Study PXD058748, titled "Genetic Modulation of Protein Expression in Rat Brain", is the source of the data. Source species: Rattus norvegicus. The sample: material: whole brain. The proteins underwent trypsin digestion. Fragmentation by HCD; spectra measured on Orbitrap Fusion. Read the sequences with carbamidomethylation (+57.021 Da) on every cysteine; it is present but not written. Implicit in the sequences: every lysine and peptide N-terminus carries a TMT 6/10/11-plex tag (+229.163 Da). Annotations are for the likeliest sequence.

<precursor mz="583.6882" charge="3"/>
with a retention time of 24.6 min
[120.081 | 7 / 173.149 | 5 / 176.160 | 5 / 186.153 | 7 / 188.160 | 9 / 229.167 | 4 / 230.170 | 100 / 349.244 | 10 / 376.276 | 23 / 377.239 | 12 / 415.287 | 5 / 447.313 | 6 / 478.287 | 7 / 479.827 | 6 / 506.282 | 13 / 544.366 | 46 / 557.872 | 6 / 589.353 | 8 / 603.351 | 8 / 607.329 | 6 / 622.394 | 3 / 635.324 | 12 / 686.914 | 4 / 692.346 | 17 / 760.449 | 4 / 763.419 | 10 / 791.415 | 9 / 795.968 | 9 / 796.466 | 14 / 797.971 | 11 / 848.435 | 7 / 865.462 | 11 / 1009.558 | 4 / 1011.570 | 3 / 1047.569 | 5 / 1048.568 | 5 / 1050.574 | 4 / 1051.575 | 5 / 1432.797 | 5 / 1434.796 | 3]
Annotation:
mz,ion
376.276,y1 +K
447.313,y2 +A
544.366,y3 +P
479.827,y5^2+ +GK
557.872,y7^2+ +GV
622.394,y8^2+ +E
686.914,y9^2+ +E
377.239,b1 +F
506.282,b2 +E
635.324,b3 +E
692.346,b4 +G
791.415,b5 +V
848.435,b6 +G
603.351,b7^2+ +K
349.244,a1
478.287,a2
607.329,a3
763.419,a5
415.287,internal GK
120.081,immonium F
230.170,intact tag
Putative IDs:
#1 FEEGVGKPAK [0.99]
Formula: C72[13C]12H136N15[15N]3O21; Mass error: -0.8 ppm; Share of listed intensity explained: 72%; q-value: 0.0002; Source protein: Exocyst complex component 8 (Exoc8, O54924); Species: Rattus norvegicus; Precursor neutral mass: 1748.043 Da; Residues whose order the peaks leave open: none